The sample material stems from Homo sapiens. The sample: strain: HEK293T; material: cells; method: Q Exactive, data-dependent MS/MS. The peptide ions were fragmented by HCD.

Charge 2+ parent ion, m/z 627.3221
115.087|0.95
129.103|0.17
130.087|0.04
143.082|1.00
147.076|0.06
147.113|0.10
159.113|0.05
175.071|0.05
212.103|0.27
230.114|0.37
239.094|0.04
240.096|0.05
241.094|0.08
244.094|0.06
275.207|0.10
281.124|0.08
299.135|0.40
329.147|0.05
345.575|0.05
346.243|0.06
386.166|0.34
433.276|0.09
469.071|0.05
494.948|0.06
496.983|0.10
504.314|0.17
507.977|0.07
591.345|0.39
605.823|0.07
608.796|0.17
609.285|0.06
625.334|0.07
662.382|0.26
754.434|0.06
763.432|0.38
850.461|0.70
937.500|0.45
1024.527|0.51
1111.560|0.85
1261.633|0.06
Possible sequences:
1. (carb)-VSSSSTASASAKK [confident, 99%]
PTMs: carbamylation on the N-terminus
Bond coverage: 12 of 12
From protein: Hydroxyacyl-coenzyme A dehydrogenase, mitochondrial (HADH, Q16836)
Organism: Homo sapiens
Neutral mass: 1252.630 Da
Peak annotations: a1 = 115.087, y1-H2O = 129.103, y1-NH3 = 130.087, b1 = 143.082, int(SS-CO) = 147.076, y1 = 147.113, int(SS) = 175.071, b2-H2O = 212.103, b2 = 230.114, y2 = 275.207, b3-H2O = 299.135, y3 = 346.243, b4-H2O = 386.166, y4 = 433.276, y5 = 504.314, y6 = 591.345, y7 = 662.382, y8 = 763.432, y9 = 850.461, y10 = 937.500, y11 = 1024.527, y12 = 1111.560